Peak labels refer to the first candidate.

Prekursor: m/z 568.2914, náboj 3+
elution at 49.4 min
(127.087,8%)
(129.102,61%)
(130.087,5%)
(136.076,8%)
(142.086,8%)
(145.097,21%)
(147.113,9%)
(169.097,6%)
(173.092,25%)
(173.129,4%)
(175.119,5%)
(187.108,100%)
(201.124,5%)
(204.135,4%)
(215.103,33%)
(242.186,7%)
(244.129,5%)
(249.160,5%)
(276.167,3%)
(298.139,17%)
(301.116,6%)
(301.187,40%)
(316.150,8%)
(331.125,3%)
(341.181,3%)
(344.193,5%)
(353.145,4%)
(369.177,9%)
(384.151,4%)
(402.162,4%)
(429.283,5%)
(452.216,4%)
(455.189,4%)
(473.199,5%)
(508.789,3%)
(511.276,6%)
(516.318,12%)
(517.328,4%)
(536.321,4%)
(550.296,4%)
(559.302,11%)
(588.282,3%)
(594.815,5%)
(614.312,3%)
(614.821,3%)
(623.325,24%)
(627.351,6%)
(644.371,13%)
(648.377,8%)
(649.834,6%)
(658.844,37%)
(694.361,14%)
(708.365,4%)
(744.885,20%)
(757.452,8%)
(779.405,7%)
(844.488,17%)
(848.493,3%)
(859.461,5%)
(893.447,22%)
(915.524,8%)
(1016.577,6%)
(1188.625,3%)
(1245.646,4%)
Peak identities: {"147.113": "y1+", "204.135": "y2+", "301.187": "y3+", "429.283": "y4+", "516.318": "y5+", "644.371": "y6+", "757.452": "y7+", "844.488": "y8+", "915.524": "y9+", "1016.577": "y10+", "508.789": "y10++", "1188.625": "y12+", "594.815": "y12++", "1245.646": "y13+", "623.325": "y13++", "658.844": "y14++", "694.361": "y15++", "744.885": "y16++", "215.103": "b2+", "316.150": "b3+", "129.102": "y1-H2O+", "130.087": "y1-NH3+", "627.351": "y6-NH3+", "649.834": "y14-H2O++", "298.139": "b3-H2O+", "369.177": "b4-H2O+", "187.108": "a2+", "145.097": "internal-TA-CO", "173.092": "internal-TA", "173.129": "internal-VT-CO", "201.124": "internal-VT", "244.129": "internal-TAA", "301.116": "internal-AGGD", "331.125": "internal-GGDT", "344.193": "internal-QSK"}
Top candidate: DVTAAGGDTASIQSKPGK (prob. 0.99)
PTMs: none; Error: -0.6 ppm; Matched intensity: 77%; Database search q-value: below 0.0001; Protein match: ATP-dependent RNA helicase (NEMVEDRAFT_v1g199320, A7RMK9); Taxon: Nematostella vectensis

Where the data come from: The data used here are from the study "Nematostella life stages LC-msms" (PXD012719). Taxonomy: Nematostella vectensis. Proteins were proteolysed with trypsin. The fragmentation method was HCD, and the measurements were made on Q Exactive.